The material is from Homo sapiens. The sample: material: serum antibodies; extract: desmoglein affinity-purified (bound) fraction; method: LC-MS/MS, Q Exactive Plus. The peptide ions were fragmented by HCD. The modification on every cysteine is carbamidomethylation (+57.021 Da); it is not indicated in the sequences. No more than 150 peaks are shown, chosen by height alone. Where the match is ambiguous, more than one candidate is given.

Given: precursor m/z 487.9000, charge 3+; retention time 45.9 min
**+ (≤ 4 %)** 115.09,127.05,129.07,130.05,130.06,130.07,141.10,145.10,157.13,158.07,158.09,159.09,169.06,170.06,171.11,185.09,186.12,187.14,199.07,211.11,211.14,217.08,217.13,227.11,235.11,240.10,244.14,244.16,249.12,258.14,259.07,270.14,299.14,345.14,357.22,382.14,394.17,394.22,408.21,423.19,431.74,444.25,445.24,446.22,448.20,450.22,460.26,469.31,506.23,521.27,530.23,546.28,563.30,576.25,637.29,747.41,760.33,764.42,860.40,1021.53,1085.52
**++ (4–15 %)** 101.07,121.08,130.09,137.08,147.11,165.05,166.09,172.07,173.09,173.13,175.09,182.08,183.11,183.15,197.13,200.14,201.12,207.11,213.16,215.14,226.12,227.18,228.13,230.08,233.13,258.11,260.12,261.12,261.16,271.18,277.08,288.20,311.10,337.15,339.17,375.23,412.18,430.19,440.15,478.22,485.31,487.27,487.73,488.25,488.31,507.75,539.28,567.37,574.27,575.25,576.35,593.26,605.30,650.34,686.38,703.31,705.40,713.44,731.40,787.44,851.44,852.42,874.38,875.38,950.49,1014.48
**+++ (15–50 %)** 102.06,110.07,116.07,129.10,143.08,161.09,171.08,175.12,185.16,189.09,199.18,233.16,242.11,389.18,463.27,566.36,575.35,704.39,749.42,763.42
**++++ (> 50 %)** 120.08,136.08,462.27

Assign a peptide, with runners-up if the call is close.
- STSTAYM(ox)ELSSLR	high

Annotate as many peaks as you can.
imm E: 102.06
imm Y: 136.08
imm Y iso1: 137.08
y1-NH3: 158.09
a2: 161.09
b2-H2O: 171.08
y1: 175.12
b2: 189.09
int. STA-H2O: 242.11
b3-H2O: 258.11
int. STA: 260.12
y2-NH3: 271.18
y2: 288.20
y3-H2O: 357.22
y3: 375.23
int. AYM(ox): 382.14
int. STAY: 423.19
b5-H2O: 430.19
int. YM(ox)E: 440.15
y4-H2O: 444.25
y4-NH3: 445.24
b5: 448.20
y4: 462.27
y4 iso1: 463.27
y8²⁺: 507.75
y5: 575.35
y5 iso1: 576.35
b6-H2O: 593.26
y6-H2O: 686.38
y6: 704.39
y6 iso1: 705.40
y8-CH4SO: 950.49
y8: 1014.48
y9-CH4SO: 1021.53
y9: 1085.52